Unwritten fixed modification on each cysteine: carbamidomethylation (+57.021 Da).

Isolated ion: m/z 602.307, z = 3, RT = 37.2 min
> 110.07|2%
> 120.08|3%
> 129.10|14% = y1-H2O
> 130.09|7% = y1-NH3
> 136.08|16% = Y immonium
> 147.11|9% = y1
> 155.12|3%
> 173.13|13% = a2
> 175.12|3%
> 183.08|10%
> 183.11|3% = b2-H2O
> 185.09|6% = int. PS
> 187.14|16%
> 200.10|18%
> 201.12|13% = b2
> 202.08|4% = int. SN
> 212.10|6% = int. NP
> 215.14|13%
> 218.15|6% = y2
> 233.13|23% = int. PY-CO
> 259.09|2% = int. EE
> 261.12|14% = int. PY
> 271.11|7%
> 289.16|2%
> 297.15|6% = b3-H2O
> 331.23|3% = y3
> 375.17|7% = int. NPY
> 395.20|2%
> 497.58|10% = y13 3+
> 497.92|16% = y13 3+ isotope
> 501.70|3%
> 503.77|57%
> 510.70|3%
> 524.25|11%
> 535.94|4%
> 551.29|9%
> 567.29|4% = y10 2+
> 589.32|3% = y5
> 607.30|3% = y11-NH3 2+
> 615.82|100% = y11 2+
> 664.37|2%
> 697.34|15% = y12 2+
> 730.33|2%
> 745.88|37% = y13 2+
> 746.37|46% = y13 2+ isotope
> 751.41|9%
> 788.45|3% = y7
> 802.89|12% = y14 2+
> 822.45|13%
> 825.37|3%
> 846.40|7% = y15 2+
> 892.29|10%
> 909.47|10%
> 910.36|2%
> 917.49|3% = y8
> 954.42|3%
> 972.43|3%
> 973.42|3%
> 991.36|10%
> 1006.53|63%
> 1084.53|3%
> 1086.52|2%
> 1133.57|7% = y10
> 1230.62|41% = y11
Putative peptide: LSNPYPSEEAKEELAK
Confidence: almost certain, 99%
Alternative assignments: none close
Mods: none; Elemental formula: C79H125N19O29; Monoisotopic mass: 1803.8891 Da; Explained intensity: 60%; Bond coverage: 12 of 15; Order not shown by the fragments: S7-E8, A10-K11

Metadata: The sample was taken from Homo sapiens. Fragmentation technique: HCD.